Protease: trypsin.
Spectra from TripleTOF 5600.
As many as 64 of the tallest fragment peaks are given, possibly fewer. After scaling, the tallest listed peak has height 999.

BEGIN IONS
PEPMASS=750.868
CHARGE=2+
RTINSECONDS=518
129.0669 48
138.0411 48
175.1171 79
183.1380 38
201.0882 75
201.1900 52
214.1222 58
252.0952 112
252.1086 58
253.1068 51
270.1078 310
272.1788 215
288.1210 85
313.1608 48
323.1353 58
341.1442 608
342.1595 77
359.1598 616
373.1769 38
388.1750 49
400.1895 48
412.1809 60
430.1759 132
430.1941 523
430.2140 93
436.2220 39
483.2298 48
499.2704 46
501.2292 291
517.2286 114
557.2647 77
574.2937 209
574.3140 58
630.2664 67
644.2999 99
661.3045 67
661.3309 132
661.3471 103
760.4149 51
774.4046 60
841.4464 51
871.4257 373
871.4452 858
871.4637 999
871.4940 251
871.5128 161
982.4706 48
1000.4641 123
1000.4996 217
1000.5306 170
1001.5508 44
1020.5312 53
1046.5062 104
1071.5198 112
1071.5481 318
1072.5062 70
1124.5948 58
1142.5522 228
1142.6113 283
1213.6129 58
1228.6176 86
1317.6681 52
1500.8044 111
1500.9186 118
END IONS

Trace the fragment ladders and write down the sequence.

Taking the precursor at m/z 750.868 with its charge of 2+, we get a neutral mass of 1499.721 Da.

We read the y series from the C-terminus, starting from water plus a proton (19.018):
y1 175.1171: +156.0993 = R
y? 574.2937: +399.1766 = an unassigned stretch
y? 661.3309: +87.0372 = S
y? 774.4046: +113.0737 = L/I
y? 871.4637: +97.0591 = P
y? 1000.4996: +129.0359 = E
y? 1071.5481: +71.0485 = A
y? 1213.6129: +142.0648 = maybe A + A
From the end of the y ladder to the whole peptide (MH+): 287.12 = a mass that would fit T + W

b ladder (N-terminus first), start = proton (1.007):
b2 201.0882: +200.0809 = a mass that would fit A + E
b3 288.1210: +87.0328 = S
b4 359.1598: +71.0388 = A
b5 430.1941: +71.0343 = A
b6 501.2292: +71.0351 = A
b7 630.2664: +129.0372 = E

Putting the steps together: <200.0809>SAAAEPLS<399.1766>R. This is not a full sequence. I and L are not distinguished.

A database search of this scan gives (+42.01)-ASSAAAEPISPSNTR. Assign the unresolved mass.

200.0809 Da is (+42.01)-AS, whose residues add up to 200.080.
399.1766 Da is PSNT, whose residues add up to 399.175.
Whole peptide: calculated 1499.722 Da, measured 1499.721.

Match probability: 99%
Peak labels: y(1) (175.1171) | y(5) (574.2937) | y(6) (661.3309) | y(7) (774.4046) | y(8) (871.4637) | y(9) (1000.4996) | y(10) (1071.5481) | y(12) (1213.6129) | b(2) (201.0882) | b(3) (288.1210) | b(4) (359.1598) | b(5) (430.1941) | b(6) (501.2292) | b(7) (630.2664) | y(3)-17 (373.1769) | y(5)-17 (557.2647) | y(6)-17 (644.2999) | b(3)-18 (270.1078) | b(4)-18 (341.1442) | b(5)-18 (412.1809)